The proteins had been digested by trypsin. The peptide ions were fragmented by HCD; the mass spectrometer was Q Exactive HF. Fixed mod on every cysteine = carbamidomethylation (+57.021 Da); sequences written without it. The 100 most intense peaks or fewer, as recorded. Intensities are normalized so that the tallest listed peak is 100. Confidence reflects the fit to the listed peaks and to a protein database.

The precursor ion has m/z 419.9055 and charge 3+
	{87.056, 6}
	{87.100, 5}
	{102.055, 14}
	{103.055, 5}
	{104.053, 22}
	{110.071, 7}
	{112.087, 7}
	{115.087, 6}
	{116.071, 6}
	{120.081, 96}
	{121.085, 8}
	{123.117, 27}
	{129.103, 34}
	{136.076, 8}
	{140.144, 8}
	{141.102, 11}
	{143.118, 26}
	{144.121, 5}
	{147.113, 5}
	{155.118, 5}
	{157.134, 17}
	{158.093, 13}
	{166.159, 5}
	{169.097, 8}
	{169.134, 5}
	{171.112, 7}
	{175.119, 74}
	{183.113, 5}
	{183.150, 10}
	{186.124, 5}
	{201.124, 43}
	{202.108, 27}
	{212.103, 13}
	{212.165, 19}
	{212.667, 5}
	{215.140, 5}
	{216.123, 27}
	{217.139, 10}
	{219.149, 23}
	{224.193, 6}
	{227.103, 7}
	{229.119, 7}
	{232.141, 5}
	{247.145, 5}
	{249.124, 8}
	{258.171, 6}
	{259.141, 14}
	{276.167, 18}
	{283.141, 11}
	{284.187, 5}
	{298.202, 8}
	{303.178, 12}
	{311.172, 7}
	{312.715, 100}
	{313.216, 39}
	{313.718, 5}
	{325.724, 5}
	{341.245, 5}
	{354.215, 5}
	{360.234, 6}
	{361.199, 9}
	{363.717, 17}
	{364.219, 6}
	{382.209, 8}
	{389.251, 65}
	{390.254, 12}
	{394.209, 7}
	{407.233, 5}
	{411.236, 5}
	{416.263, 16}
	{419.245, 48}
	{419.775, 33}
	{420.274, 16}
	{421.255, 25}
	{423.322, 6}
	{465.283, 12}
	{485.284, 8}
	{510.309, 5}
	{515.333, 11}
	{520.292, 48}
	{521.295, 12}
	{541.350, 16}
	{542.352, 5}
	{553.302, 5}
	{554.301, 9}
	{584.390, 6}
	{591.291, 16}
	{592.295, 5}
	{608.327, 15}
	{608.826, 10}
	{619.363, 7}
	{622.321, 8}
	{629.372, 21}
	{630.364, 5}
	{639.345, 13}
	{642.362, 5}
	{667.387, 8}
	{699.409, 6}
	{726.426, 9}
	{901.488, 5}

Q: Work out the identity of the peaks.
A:
| m/z | ion |
|---|---|
| 175.119 | y1 +R |
| 276.167 | y2 +T |
| 389.251 | y3 +L |
| 520.292 | y4 +M |
| 619.363 | y5 +V |
| 901.488 | y8 +PAN |
| 229.119 | b2 +DI |
| 639.345 | b6 |
| 158.093 | y1-NH3 |
| 259.141 | y2-NH3 |
| 186.124 | y3-H2O^2+ |
| 394.209 | y7-NH3^2+ |
| 622.321 | b6-NH3 |
| 311.172 | b6-H2O^2+ |
| 361.199 | b7-NH3^2+ |
| 201.124 | a2 |
| 283.141 | int PAN |
| 382.209 | int PANV |
| 411.236 | int KPAN |
| 87.056 | Imm-N |
| 104.053 | Imm-M |
| 112.087 | Imm-R-NH3 |
| 390.254 | y3 13C |
| 521.295 | y4 13C |

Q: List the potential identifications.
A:
* DIKPANVMLTR (0.99)

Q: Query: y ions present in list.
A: y1, y2, y3, y4, y5 and y8.